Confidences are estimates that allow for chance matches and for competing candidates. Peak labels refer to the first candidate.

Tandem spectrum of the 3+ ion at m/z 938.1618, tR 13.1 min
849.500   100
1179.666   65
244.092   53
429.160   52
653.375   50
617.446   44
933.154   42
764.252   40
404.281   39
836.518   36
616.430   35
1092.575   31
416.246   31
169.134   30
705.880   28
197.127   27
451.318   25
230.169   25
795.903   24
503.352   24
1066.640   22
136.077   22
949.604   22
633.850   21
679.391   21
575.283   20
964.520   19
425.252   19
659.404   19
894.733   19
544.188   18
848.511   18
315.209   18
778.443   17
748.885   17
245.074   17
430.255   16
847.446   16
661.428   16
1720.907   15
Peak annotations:
y1: 451.32
y3: 653.38
y5: 849.50
y5++: 425.25
y6: 964.52
y7: 1092.58
b1: 404.28
b2: 503.35
b3: 616.43
b5: 836.52
b6: 949.60
b8: 1179.67
b13: 1720.91
y5-H2O++: 416.25
int PV-CO: 169.13
int PV: 197.13
int QD: 244.09
int ED: 245.07
int DPSE: 429.16
immonium Y: 136.08
Top hit: (tmtpro)-VVLGYLDDPSEDIQDPVSDK(tmtpro)
Posterior probability: 0.99
Modifications: a TMTpro tag on the N-terminus and a TMTpro tag on K20
Chemical formula: C112[13C]14H200N24[15N]4O43
Monoisotopic mass: 2811.4675 Da
Matched intensity: 61%
Bonds covered: 11 of 19
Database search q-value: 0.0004
From protein: Phospholipase D1 (PLD1, Q13393)
Residues: 962-981
Taxon: Homo sapiens
Observed mass: 2811.464 Da
Residues the ladder does not order: G4-Y5, P9-I13, P16-V17, S18-D19

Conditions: Source organism: Homo sapiens. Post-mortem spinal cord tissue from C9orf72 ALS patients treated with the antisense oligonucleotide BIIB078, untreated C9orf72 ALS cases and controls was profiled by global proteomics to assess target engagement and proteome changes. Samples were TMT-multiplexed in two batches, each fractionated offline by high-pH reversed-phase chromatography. The sample: run type: fraction series; material: spinal cord tissue; extract: high-pH reversed-phase peptide fraction; fraction: 62. The enzyme used for digestion was trypsin. Instrument used: Orbitrap Astral. Fragmentation used: HCD.